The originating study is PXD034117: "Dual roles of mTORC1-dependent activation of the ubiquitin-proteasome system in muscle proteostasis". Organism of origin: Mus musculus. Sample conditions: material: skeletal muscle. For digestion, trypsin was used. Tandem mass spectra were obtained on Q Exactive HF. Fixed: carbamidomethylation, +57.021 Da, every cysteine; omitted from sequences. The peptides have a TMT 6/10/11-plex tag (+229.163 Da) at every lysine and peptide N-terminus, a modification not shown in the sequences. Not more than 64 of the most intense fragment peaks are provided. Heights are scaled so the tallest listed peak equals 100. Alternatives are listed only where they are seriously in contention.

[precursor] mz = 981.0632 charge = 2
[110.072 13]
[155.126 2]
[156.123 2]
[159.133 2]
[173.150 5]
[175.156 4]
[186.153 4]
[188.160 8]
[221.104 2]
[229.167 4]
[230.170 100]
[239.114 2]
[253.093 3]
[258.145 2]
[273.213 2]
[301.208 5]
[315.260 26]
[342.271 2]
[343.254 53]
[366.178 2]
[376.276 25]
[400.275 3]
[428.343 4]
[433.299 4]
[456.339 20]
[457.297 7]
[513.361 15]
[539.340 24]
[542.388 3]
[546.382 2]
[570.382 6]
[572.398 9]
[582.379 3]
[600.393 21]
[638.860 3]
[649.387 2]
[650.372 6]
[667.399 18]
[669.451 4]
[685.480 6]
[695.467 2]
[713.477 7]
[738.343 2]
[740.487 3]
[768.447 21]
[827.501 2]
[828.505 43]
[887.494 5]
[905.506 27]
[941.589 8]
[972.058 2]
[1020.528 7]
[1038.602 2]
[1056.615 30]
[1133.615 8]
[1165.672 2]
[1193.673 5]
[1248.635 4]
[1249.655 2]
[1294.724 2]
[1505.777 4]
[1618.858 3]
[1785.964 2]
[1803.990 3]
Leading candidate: LLGSIDIDHTQYK (confidence 0.99)
Molecular formula: C83[13C]8H147N19[15N]2O26
Theoretical neutral mass: 1960.1035 Da
Precursor mass error: +4.2 ppm
Measured neutral mass: 1960.112 Da
Stretches of unproven order: none
Identified fragments: cleaved tag 230.170 | b1 343.254 | b6 828.505 | b8 1056.615 | y5 905.506 | a1 315.260 | y1 376.276 | y2 539.340 | b4 600.393 | y4 768.447 | b2 456.339 | y3 667.399 | b3 513.361 | H immonium 110.072 | a4 572.398 | y7 1133.615 | b7 941.589 | y6 1020.528 | b5 713.477 | y3-NH3 650.372 | a5 685.480 | y5-H2O 887.494 | b9 1193.673 | a2 428.343 | y11 1505.777 | y8 1248.635 | b4-H2O 582.379 | int(DH) 253.093 | y12 1618.858 | b10-H2O^2 638.860 | b5-H2O 695.467 | b8-H2O 1038.602 | y3-H2O 649.387 | int(HT) 239.114 | int(LGS) 258.145 | int(IDH) 366.178 | a9 1165.672 | int(HT-H2O) 221.104 | b10 1294.724 | precursor-H2O^2 972.058
Probably mixed in: AVGIVATTGVSTEIGK (2+), giving b2 400.275 | y2 433.299 | b3 457.297 | y3 546.382 | b4 570.382 | b5 669.451 | b6 740.487